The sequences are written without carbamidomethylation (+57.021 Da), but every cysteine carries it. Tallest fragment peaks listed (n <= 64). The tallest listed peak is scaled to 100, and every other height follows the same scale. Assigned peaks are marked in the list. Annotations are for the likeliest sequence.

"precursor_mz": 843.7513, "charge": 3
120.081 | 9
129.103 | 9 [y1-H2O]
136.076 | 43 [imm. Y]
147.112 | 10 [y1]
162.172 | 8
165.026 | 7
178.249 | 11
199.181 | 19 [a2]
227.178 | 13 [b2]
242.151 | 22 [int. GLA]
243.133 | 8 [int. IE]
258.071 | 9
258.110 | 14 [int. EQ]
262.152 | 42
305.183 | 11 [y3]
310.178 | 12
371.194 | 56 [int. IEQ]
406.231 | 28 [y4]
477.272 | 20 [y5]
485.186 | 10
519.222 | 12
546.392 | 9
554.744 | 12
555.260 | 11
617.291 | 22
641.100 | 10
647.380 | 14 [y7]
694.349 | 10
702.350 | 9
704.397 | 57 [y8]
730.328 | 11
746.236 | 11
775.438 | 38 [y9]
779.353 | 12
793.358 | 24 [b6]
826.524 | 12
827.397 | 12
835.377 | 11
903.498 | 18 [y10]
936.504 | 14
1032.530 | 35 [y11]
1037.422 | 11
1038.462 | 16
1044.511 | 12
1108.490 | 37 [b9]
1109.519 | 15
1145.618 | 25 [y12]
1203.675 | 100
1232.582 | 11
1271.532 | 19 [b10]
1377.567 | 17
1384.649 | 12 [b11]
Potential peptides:
* LLYECNPM(ox)AYIIEQAGGLATTGK 99%
Error: +1.2 ppm | Precursor neutral mass: 2528.232 Da

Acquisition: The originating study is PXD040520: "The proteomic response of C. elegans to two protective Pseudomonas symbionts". Taxon: Caenorhabditis elegans. The peptides come from proteins digested with trypsin. Mass spectrometer: Orbitrap Fusion Lumos. Fragmentation method: HCD.